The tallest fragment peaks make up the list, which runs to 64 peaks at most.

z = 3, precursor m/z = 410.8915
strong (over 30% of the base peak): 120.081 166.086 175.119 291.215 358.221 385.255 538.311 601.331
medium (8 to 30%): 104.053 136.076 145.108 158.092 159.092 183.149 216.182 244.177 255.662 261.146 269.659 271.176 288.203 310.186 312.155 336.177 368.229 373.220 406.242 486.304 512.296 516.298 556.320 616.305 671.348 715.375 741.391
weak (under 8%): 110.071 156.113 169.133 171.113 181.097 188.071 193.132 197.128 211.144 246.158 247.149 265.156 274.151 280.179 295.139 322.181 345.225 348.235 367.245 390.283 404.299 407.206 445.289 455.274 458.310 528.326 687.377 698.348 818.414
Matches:
* (+144.10)-VELDNMPLR - 99%
Modifications: an iTRAQ 4-plex tag on the N-terminus
Theoretical neutral mass: 1229.6560 Da
Precursor error: -2.7 ppm
Matched intensity: 46%
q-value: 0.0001
Protein match: Non-POU domain-containing octamer-binding protein (Nono, Q99K48)
Location: 129-137
Observed mass: 1229.653 Da
Order taken from the database: none
Fragment matches: 175.119 is y1; 288.203 is y2; 385.255 is y3; 193.132 is y3²⁺; 516.298 is y4; 244.177 is b1; 373.220 is b2; 486.304 is b3; 601.331 is b4; 715.375 is b5; 158.092 is y1-NH3; 271.176 is y2-NH3; 367.245 is y3-H2O; 368.229 is y3-NH3; 698.348 is b5-NH3; 216.182 is a1; 345.225 is a2; 458.310 is a3; 687.377 is a5; 183.149 is int. PL-CO; 211.144 is int. PL; 104.053 is imm(M); 145.108 is whole tag

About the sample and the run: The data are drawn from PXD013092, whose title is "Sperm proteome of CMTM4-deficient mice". Sample origin: Mus musculus. The sample: material: sperm; itraq mix: Cmtm4 knockout and wild type. Protease: trypsin. These spectra were measured on Q Exactive.